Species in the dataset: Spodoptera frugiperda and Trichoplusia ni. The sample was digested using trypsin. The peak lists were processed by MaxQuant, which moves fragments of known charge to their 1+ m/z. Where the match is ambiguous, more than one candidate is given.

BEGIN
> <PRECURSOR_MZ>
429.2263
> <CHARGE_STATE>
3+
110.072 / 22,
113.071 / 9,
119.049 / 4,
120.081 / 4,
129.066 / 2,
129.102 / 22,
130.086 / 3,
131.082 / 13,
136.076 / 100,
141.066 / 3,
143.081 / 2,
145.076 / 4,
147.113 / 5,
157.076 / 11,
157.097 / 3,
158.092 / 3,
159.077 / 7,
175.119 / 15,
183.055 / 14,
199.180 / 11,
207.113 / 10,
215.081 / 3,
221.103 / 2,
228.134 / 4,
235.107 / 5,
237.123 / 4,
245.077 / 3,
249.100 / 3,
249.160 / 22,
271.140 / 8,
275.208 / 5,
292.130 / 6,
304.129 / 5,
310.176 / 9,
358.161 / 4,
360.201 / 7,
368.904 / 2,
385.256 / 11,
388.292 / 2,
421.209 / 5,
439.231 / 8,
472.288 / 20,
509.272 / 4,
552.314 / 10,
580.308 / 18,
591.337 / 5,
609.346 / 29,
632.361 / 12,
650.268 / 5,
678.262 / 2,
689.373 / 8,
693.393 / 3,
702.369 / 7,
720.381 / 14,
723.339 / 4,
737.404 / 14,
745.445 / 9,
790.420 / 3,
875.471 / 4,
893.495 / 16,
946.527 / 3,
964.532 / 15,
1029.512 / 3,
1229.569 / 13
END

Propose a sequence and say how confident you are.
GTYAGVQHSPLR
Conf.: 99%
Not ruled out: n/a

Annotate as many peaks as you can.
m/z 175.119: y1
m/z 385.256: y3
m/z 472.288: y4
m/z 609.346: y5
m/z 737.404: y6
m/z 893.495: y8
m/z 964.532: y9
m/z 159.077: b2
m/z 158.092: y1-NH3
m/z 228.134: y4-NH3++
m/z 591.337: y5-H2O
m/z 720.381: y6-NH3
m/z 360.201: y6-H2O++
m/z 946.527: y9-H2O
m/z 141.066: b2-H2O
m/z 304.129: b3-H2O
m/z 131.082: a2
m/z 129.066: internal AG
m/z 129.102: internal GV-CO
m/z 157.097: internal GV
m/z 207.113: internal YA-CO
m/z 235.107: internal YA
m/z 292.130: internal YAG
m/z 110.072: imm(H)
m/z 136.076: imm(Y)

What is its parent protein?
SFRICE_003480 (LOC118275343, A0A2H1V315, Spodoptera frugiperda), residues 67 to 78.

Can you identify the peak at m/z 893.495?
m/z 893.495 = y8; the last 8 residues (GVQHSPLR), charge 1+.